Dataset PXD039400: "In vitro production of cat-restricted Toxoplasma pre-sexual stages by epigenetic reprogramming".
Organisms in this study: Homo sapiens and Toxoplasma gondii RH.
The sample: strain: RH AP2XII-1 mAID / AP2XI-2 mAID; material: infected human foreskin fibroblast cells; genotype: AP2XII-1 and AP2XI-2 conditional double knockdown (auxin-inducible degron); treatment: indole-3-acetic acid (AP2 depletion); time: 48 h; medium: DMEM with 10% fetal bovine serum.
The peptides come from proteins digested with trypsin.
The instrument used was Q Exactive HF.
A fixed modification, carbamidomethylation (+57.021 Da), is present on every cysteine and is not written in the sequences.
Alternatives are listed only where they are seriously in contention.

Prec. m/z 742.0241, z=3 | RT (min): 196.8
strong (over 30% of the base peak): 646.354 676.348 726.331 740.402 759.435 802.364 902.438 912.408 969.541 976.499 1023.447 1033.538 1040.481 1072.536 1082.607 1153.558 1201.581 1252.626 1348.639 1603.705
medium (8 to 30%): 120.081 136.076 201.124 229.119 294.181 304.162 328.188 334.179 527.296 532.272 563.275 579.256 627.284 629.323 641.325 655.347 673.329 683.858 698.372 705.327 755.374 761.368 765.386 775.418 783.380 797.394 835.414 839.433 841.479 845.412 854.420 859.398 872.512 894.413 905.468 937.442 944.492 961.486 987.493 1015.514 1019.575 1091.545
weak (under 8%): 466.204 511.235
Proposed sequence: EVIECAISAM[+15.9949]QHVLAM[+15.9949]DFK (high, 90%)
Theoretical neutral mass: 2223.0374 Da
Precursor error: +5.9 ppm
Share of listed intensity explained: 14%
Bond coverage: 8 of 18
Protein: Proteasome subunit alpha type 6, putative (BN1205_102380, B9PPF2)
Residues: 200-218
Measured neutral mass: 2223.050 Da
Stretches of unproven order: E1-V2, I3-C5, A6-I7, A9-Q11, V13-L14, A15-D17, F18-K19
Annotated peaks: 902.44 b8 | 976.50 y8 | 705.33 y12²⁺ | 201.12 a2 | 229.12 b2 | 673.33 y12-CH4SO²⁺ | 627.28 y5 | 797.39 y14²⁺ | 839.43 y7 | 294.18 y2 | 120.08 Imm-F